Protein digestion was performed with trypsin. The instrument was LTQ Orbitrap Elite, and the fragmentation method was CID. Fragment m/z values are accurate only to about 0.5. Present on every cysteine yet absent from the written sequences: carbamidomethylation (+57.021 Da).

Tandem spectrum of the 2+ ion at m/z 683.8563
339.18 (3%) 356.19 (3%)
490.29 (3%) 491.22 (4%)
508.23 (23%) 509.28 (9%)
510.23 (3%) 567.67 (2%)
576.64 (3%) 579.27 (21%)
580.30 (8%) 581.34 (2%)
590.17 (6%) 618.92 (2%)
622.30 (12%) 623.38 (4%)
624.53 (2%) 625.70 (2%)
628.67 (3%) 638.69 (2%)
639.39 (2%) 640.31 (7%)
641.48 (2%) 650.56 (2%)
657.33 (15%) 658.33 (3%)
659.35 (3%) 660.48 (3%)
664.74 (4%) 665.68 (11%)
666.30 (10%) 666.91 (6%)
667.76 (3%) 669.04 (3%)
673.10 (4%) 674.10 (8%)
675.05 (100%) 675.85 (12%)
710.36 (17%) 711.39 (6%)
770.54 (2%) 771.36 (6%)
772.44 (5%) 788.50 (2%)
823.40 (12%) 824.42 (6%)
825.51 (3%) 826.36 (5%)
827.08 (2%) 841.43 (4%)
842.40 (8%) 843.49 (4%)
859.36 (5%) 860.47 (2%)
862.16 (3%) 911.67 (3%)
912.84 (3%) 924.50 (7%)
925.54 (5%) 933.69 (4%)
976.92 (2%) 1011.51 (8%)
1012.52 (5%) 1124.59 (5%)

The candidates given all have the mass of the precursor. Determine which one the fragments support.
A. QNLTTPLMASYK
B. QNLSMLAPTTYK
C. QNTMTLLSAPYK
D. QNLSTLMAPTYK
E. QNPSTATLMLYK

Candidate D.

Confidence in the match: near certain
Identified fragments:
675.05	parent-H2O++
508.23	y4+
579.27	y5+
710.36	y6+
657.33	b6+
823.40	y7+
509.28	y4+ 13C
1011.51	y9+
580.30	y5+ 13C
842.40	b8-NH3+
924.50	y8+
640.31	b6-NH3+
824.42	y7+ 13C
711.39	y6+ 13C
771.36	b7-NH3+
1012.52	y9+ 13C
925.54	y8+ 13C
1124.59	y10+
859.36	b8+
843.49	b8-NH3+ 13C
491.22	y4-NH3+
841.43	b8-H2O+
339.18	b3-NH3+
658.33	b6+ 13C
356.19	b3+
490.29	y4-H2O+
639.39	b6-H2O+
860.47	b8+ 13C
641.48	b6-NH3+ 13C
788.50	b7+